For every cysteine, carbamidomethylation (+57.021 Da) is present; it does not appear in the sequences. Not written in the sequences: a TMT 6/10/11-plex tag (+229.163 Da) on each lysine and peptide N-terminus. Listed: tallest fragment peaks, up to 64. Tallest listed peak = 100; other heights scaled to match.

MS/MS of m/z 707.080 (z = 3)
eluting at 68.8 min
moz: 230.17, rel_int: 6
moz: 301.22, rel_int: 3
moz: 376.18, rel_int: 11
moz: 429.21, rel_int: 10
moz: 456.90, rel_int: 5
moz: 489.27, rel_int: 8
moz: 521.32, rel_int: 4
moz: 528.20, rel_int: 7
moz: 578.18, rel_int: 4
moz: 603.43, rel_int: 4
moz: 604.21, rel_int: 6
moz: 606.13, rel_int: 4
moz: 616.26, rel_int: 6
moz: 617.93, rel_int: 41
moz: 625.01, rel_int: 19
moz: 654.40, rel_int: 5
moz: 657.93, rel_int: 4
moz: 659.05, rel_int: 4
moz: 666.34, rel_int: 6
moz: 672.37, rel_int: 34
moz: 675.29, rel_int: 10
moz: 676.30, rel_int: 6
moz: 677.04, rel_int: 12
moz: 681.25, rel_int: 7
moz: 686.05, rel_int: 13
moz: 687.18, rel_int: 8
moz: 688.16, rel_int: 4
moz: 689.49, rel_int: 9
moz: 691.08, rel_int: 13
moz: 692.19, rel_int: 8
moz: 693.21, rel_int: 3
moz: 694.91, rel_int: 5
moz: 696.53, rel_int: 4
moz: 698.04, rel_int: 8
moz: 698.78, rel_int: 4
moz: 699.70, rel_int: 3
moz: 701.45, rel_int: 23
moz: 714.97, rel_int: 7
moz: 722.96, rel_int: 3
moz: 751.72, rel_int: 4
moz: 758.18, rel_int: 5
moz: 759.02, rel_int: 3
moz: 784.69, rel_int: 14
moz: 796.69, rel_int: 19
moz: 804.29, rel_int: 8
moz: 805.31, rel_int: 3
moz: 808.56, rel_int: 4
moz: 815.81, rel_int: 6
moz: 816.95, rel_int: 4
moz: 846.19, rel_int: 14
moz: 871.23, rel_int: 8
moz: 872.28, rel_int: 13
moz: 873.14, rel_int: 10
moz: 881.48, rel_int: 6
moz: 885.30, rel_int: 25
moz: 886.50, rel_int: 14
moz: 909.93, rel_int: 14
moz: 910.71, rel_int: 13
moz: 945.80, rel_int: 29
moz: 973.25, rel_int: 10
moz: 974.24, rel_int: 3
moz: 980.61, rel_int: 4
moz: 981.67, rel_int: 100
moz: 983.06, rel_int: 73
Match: AQVYLCNRPLWLK - 99%
Modifications: only the fixed ones | Formula: C93[13C]8H161N23[15N]2O22S | Explained intensity: 33% | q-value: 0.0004 | Protein's organism: Mus musculus | Order not shown by the fragments: none
Fragment ions: [(617.93, "b8 2+"), (885.30, "y5"), (796.69, "y10 2+"), (886.50, "y5 13C"), (846.19, "y11 2+"), (909.93, "y12 2+"), (872.28, "b12 2+"), (691.08, "b4"), (376.18, "y1"), (675.29, "y3"), (429.21, "b2"), (804.29, "b5"), (489.27, "y2"), (714.97, "y9 2+"), (528.20, "b3"), (815.81, "b11 2+"), (666.34, "b9 2+"), (578.18, "y7 2+"), (521.32, "y6 2+"), (805.31, "b5 13C"), (722.96, "b10 2+"), (301.22, "b1")]

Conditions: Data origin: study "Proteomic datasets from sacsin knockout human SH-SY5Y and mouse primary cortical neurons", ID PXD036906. This sample is of Mus musculus origin. Peptides were generated by digestion with trypsin. Fragmentation technique: CID. Low-resolution MS/MS; allow 0.5 m/z on fragment masses.